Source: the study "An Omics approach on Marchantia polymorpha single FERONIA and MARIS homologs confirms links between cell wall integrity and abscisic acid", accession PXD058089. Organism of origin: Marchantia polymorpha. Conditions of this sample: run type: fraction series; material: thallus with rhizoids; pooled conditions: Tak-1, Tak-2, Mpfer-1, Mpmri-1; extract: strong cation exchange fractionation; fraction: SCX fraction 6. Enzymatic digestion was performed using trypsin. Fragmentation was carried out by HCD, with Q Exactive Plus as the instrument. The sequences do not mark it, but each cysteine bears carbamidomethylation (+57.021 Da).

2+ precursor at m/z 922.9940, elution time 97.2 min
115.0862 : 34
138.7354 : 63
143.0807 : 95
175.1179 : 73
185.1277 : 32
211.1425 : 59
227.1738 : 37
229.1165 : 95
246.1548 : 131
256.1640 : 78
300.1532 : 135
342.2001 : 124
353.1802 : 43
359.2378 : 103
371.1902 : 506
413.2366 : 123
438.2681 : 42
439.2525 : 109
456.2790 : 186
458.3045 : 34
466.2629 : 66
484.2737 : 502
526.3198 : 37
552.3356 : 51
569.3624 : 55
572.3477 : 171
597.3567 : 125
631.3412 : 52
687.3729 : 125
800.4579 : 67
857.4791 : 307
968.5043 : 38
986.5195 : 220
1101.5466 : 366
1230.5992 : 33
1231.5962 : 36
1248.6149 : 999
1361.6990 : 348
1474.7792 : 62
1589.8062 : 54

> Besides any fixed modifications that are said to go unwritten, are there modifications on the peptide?
No modification to report.

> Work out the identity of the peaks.
y(1)+ = 175.1179, y(2)+ = 246.1548, y(3)+ = 359.2378, y(4)+ = 458.3045, y(5)+ = 572.3477, y(6)+ = 687.3729, y(7)+ = 800.4579, y(8)+ = 857.4791, y(9)+ = 986.5195, y(10)+ = 1101.5466, y(11)+ = 1248.6149, y(12)+ = 1361.6990, y(13)+ = 1474.7792, y(14)+ = 1589.8062, b(2)+ = 143.0807, b(3)+ = 256.1640, b(4)+ = 371.1902, b(5)+ = 484.2737, b(6)+ = 597.3567, y(9)-H2O+ = 968.5043, y(11)-H2O+ = 1230.5992, y(11)-NH3+ = 1231.5962, b(4)-H2O+ = 353.1802, b(5)-H2O+ = 466.2629, a(2)+ = 115.0862, a(5)+ = 456.2790, a(6)+ = 569.3624, internal-AL = 185.1277, internal-LI = 227.1738, internal-LD = 229.1165, internal-ALD = 300.1532, internal-LDL = 342.2001, internal-ALDL = 413.2366

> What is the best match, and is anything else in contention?
AALDLIFDEGLDNVIAR (prob. 99%)